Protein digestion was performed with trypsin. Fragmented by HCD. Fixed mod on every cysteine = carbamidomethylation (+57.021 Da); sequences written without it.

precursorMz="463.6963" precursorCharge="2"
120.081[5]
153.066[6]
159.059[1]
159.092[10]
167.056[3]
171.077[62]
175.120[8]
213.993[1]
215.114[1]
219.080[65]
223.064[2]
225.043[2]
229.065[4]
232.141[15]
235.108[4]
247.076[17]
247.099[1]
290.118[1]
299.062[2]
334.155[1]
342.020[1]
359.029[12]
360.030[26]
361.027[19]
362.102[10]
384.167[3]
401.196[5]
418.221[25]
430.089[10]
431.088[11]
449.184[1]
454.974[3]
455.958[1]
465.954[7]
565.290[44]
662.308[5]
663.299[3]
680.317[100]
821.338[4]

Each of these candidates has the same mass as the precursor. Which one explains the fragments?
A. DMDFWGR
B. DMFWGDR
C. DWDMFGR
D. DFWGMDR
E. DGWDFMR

A, which is DMDFWGR. Ion types: b and y; matched: 7 for A, 3 for B, 2 for C, 2 for D and 1 for E.

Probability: 99%
Assigned peaks:
* 120.081 = Imm-F
* 159.092 = Imm-W
* 175.120 = y1
* 215.114 = y2-NH3
* 219.080 = a2
* 229.065 = b2-H2O
* 232.141 = y2
* 247.076 = b2
* 334.155 = internal-FW
* 362.102 = b3
* 401.196 = y3-NH3
* 418.221 = y3
* 449.184 = internal-DFW
* 565.290 = y4
* 662.308 = y5-H2O
* 680.317 = y5